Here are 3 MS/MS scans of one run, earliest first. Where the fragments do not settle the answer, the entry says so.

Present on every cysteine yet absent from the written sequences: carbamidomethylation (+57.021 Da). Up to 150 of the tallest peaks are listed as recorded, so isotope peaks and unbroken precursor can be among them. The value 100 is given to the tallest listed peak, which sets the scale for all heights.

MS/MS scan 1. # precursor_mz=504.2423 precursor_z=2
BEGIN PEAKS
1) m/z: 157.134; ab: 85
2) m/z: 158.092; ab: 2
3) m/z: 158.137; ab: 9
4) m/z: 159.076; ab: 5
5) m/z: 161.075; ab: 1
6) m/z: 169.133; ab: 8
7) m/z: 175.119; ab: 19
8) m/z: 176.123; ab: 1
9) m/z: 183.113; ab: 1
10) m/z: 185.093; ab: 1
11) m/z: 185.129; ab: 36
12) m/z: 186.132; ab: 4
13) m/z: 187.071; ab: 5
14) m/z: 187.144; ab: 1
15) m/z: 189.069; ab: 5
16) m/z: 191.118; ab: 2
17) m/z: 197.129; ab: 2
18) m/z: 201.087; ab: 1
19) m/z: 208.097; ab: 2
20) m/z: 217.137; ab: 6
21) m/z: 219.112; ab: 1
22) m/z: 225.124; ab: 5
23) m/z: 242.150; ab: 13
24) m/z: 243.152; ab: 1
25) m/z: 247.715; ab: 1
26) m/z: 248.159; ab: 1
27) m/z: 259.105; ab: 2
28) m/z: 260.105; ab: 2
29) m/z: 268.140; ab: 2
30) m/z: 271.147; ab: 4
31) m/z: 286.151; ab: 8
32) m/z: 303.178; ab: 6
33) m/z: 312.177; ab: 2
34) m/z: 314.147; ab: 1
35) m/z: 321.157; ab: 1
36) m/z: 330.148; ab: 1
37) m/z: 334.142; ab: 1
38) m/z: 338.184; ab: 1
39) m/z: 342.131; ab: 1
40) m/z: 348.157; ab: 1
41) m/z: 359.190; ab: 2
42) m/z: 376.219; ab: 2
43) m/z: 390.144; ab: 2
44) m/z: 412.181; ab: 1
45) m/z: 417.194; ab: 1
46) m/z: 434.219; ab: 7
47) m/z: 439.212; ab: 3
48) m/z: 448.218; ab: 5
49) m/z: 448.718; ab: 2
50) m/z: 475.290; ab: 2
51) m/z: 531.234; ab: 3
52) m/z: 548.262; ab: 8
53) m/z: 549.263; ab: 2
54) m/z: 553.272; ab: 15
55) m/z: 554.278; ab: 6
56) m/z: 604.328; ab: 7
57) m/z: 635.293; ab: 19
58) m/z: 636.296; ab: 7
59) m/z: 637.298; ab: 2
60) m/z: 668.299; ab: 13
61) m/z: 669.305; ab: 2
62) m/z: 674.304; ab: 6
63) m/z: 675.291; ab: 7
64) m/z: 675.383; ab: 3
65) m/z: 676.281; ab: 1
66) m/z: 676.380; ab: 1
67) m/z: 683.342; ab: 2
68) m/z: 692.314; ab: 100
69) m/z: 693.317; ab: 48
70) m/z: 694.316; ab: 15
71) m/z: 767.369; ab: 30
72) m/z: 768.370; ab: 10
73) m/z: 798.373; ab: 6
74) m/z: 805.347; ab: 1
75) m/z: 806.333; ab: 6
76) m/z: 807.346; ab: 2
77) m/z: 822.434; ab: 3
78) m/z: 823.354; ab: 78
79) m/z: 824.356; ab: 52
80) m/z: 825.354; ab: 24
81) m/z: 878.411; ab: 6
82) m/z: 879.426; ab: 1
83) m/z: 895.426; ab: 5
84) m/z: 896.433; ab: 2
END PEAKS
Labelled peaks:
692.314	y6
157.134	a2
823.354	y7
824.356	y7 13C
693.317	y6 13C
185.129	b2
825.354	y7 13C2
635.293	y5
175.119	y1
694.316	y6 13C2
158.137	a2 13C
548.262	y4
286.151	y2-17
636.296	y5 13C
434.219	y3
675.291	y6-17
303.178	y2
806.333	y7-17
674.304	y6-18
189.069	MG internal
186.132	b2 13C
531.234	y4-17
259.105	GSN internal
158.092	y1-17
260.105	MQ internal
549.263	y4 13C
390.144	MGSN internal
637.298	y5 13C2
805.347	y7-18
417.194	y3-17
412.181	y7^2
176.123	y1 13C
161.075	MG-28 internal
Candidate: ALMGSNMQR
Confidence: 99%
Also possible: none close
PTMs: none | Theoretical neutral mass: 1006.4688 Da | Precursor mass error: +1.2 ppm | Share of listed intensity explained: 74% | Bonds covered: 7 of 8

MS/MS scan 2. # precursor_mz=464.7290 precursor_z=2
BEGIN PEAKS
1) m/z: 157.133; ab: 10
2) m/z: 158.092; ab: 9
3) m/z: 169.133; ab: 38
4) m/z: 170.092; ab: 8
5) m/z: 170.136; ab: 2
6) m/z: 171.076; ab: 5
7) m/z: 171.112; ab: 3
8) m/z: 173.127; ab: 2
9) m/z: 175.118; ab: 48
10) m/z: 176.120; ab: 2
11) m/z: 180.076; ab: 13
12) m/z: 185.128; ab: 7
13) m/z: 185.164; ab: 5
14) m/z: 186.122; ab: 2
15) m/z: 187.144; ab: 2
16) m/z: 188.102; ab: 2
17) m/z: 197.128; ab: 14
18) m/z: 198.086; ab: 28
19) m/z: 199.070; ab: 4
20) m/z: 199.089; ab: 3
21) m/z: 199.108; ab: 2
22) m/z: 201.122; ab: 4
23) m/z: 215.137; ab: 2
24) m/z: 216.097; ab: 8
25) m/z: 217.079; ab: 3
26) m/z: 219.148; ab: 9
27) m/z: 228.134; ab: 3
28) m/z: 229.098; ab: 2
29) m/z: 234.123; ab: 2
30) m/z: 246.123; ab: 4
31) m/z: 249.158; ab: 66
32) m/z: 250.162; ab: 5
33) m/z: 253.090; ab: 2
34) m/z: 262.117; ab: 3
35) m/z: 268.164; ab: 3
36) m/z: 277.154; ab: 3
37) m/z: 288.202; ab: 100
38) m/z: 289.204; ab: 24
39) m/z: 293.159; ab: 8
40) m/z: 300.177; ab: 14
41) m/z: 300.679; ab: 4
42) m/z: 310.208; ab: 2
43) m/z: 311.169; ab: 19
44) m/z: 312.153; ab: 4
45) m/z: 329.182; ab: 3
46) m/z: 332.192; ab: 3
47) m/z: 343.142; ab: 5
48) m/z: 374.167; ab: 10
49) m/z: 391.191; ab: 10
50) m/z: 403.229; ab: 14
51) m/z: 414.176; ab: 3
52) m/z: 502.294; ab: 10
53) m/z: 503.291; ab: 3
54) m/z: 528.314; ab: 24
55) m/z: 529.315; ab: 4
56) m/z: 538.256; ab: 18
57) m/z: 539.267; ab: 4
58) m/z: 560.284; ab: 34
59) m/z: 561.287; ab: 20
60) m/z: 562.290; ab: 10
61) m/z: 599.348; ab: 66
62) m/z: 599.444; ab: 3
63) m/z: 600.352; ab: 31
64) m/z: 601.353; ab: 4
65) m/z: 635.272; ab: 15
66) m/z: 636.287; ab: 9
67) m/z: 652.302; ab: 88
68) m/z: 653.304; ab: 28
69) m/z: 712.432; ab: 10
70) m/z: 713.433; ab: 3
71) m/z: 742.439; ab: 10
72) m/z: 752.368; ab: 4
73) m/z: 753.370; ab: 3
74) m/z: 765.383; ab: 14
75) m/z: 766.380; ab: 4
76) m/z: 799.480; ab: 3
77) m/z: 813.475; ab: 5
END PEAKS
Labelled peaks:
652.302	y5
249.158	a2
175.118	y1
653.304	y5 13C
538.256	b4
635.272	y5-17
765.383	y6
374.167	b3-17
391.191	b3
158.092	y1-17
250.162	a2 13C
766.380	y6 13C
277.154	b2
176.120	y1 13C
Candidate: YINFTDR
Confidence: 75%
Also possible: none close

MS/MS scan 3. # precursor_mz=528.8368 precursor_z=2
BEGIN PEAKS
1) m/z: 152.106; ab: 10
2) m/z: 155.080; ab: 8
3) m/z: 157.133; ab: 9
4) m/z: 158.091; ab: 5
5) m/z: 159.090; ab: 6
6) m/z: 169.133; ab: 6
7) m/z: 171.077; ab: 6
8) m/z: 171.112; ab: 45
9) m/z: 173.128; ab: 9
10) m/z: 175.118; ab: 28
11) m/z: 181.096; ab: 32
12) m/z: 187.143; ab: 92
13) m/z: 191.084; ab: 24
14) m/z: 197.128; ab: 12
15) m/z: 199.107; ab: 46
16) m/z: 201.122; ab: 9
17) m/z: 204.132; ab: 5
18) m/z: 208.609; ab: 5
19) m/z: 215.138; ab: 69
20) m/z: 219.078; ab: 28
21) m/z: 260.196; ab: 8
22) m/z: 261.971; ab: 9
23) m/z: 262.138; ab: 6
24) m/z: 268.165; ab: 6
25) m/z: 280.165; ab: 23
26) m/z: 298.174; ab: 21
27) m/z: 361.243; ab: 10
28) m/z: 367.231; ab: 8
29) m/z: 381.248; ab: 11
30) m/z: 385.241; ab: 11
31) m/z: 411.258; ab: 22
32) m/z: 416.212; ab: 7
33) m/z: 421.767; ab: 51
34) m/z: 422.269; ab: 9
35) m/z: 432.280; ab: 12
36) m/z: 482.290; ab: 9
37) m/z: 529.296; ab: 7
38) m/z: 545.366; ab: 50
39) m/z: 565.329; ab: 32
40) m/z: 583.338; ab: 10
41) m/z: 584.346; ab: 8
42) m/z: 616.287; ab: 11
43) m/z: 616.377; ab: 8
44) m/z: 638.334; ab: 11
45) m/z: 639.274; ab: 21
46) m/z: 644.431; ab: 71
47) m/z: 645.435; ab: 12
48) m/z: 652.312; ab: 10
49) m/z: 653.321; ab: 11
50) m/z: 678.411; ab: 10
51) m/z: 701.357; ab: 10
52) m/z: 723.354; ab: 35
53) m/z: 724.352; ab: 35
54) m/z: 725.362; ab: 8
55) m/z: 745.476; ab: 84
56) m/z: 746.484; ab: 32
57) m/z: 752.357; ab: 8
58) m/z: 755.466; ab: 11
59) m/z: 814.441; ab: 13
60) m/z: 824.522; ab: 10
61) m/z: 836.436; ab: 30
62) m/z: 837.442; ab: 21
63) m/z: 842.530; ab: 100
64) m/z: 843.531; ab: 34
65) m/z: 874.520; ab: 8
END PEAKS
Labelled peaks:
842.530	y8
187.143	a2
745.476	y7
644.431	y6
215.138	b2
421.767	y8^2
545.366	y5
199.107	TP internal
171.112	TP-28 internal
843.531	y8 13C
746.484	y7 13C
181.096	TP-18 internal
280.165	PTV-18 internal
411.258	PTVL internal
298.174	PTV internal
645.435	y6 13C
432.280	y4
197.128	b2-18
385.241	TVLA internal
824.522	y8-18
583.338	PTVLAT internal
678.411	b7-18
361.243	y3
422.269	y8^2 13C
201.122	TV internal
173.128	TV-28 internal
584.346	PTVLAT internal 13C
260.196	y2
Candidate: ITPTVLATIK
Confidence: 98%
Also possible: none close
PTMs: none | Theoretical neutral mass: 1055.6590 Da | Precursor mass error: +0.0 ppm | Share of listed intensity explained: 65% | Bonds covered: 7 of 9

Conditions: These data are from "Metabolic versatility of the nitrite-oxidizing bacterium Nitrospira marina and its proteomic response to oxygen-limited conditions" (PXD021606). The sample was prepared from Nitrospira marina Nb-295. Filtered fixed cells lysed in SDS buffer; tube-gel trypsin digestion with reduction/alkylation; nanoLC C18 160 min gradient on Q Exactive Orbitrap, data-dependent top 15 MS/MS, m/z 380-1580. Sample details: strain: Nb-295; material: cells. Proteins were digested with trypsin. The spectra were recorded on Q Exactive.